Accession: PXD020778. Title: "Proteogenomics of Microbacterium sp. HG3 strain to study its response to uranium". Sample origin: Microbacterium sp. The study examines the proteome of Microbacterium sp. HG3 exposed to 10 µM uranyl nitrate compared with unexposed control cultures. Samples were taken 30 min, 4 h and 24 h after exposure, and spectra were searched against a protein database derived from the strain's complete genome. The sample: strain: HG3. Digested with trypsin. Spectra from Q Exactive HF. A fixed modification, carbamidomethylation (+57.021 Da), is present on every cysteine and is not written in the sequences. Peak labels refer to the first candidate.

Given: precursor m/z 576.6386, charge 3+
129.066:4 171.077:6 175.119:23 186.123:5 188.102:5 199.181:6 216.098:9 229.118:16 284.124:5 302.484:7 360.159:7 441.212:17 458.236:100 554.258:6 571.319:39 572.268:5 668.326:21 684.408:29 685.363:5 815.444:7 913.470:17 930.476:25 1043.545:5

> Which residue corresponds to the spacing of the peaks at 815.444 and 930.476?
Gap: 115.032 | Match: aspartate (D) | Residue mass: 115.027

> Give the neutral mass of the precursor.
The neutral mass is 1726.894 Da, from (m/z − 1.00728) × 3.

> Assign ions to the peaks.
m/z 175.119: y1 +R
m/z 458.236: y4 +PGE
m/z 571.319: y5 +I
m/z 684.408: y6 +I
m/z 815.444: y7 +M
m/z 930.476: y8 +D
m/z 216.098: b2 +NT
m/z 572.268: b6
m/z 913.470: b9 +LID
m/z 441.212: y4-17
m/z 554.258: b6-18
m/z 668.326: b7-17
m/z 188.102: a2
m/z 129.066: internal AG
m/z 229.118: internal EV
m/z 284.124: internal PGE
m/z 360.159: internal IDM

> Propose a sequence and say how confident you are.
NTAGEVLIDMIIPGER
How sure: 99%

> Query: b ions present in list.
b2, b6 and b9.

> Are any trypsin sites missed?
The peptide contains none.

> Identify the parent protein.
GTPase Obg (obgE, A0AAJ5VDY9, Microbacterium maritypicum), residues 99 to 114 (shared; other genes: 1).

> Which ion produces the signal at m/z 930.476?
The signal at m/z 930.476 is annotated y8: the last 8 residues (DMIIPGER), charge 1+.